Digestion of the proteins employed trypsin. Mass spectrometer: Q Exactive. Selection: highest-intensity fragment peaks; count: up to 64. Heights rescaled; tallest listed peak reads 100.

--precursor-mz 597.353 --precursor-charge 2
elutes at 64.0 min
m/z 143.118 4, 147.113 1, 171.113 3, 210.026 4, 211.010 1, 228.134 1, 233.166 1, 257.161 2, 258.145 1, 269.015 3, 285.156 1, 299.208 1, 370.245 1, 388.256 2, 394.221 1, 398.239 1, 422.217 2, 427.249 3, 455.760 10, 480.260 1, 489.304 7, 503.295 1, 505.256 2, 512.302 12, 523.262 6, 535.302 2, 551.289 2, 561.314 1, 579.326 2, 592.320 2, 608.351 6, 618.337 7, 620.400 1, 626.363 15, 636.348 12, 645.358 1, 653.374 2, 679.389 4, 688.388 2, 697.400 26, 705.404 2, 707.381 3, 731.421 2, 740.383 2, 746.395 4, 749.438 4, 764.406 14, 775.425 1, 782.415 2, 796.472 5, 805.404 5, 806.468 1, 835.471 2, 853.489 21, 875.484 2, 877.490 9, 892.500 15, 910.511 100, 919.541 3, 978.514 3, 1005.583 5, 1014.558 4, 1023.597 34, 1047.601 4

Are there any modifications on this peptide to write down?
The answer is no.

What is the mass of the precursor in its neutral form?
1192.691 Da. Working: subtract the proton mass 1.00728 from the m/z, then multiply by 2.

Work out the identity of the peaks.
147.113 is y1 +K | 388.256 is y3 +LQ | 489.304 is y4 +T | 626.363 is y5 +H | 697.400 is y6 +A | 796.472 is y7 +V | 853.489 is y8 +G | 427.249 is y8++ | 910.511 is y9 +G | 455.760 is y9++ | 1023.597 is y10 +L | 512.302 is y10++ | 171.113 is b2 +GL | 398.239 is b5 +LGG | 705.404 is b8 +VAH | 919.541 is b10 +TL | 1047.601 is b11 +Q | 257.161 is y2-H2O | 258.145 is y2-NH3 | 370.245 is y3-H2O | 608.351 is y5-H2O | 679.389 is y6-H2O | 892.500 is y9-H2O | 1005.583 is y10-H2O | 503.295 is y10-H2O++ | 143.118 is a2 | 228.134 is internal-LGG | 285.156 is internal-GGVA | 480.260 is internal-HTLQ

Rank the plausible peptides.
1. GLLGGVAHTLQK	99%

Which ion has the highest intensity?
The ion y9 gives the peak at m/z 910.511; it corresponds to the last 9 residues (GGVAHTLQK), charge 1+.

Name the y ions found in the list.
y1, y3, y4, y5, y6, y7, y8, y9 and y10.